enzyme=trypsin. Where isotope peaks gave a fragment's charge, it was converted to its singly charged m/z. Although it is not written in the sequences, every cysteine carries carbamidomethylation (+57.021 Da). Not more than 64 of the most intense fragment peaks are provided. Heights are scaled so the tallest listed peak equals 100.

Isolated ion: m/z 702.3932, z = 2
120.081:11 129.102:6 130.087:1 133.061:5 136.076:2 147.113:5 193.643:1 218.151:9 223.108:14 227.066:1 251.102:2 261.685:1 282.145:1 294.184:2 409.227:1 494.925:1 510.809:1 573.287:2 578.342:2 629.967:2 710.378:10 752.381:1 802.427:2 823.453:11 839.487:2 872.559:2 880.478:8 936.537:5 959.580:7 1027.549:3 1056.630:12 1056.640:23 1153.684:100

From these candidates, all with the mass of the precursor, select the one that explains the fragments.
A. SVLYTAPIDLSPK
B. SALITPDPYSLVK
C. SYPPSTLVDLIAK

Select C (SYPPSTLVDLIAK).

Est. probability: 0.99
Peak labels: 1153.68 = y11, 223.11 = a2, 1056.63 = y10, 218.15 = y2, 959.58 = y9, 129.10 = y1-H2O, 147.11 = y1, 251.10 = b2, 136.08 = immonium Y, 130.09 = y1-NH3, 282.15 = PPS internal